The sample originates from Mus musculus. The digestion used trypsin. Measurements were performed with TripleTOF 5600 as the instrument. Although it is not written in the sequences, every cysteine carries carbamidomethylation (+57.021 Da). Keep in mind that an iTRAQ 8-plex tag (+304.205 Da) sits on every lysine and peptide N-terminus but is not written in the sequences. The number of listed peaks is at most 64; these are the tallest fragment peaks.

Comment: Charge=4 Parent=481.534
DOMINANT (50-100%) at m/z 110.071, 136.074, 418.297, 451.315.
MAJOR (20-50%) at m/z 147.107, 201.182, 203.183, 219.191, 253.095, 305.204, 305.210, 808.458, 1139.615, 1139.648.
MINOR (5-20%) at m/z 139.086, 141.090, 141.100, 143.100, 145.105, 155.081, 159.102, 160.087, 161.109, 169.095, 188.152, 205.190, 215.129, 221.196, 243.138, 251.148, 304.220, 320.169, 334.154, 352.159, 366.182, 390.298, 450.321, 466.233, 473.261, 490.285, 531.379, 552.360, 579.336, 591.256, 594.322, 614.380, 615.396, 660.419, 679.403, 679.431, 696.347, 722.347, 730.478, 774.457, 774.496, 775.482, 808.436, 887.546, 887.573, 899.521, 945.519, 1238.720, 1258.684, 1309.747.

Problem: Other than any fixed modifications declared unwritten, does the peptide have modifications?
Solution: No, none.

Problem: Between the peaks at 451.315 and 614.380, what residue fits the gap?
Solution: Gap of 163.065 observed, consistent with residue mass 163.063 for tyrosine (Y).

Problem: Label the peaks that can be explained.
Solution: 451.315: y1; 614.380: y2; 899.521: y5; 418.297: b1; 531.379: b2; 660.419: b3; 774.457: b4; 887.546: b5; 1139.648: b7; 1238.720: b8; 1309.747: b9; 390.298: a1; 251.148: internal-LH; 352.159: internal-HDV; 110.071: immonium H; 136.074: immonium Y; 305.210: intact tag

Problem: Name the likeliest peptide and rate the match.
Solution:
- IIENLHDVAYK, probability 99%

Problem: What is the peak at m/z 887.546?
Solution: The peak at m/z 887.546 is b5: the first 5 residues (IIENL), charge 1+.

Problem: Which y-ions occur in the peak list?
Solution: y1, y2 and y5.

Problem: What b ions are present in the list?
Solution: b1, b2, b3, b4, b5, b7, b8 and b9.

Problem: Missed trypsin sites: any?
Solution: No missed sites.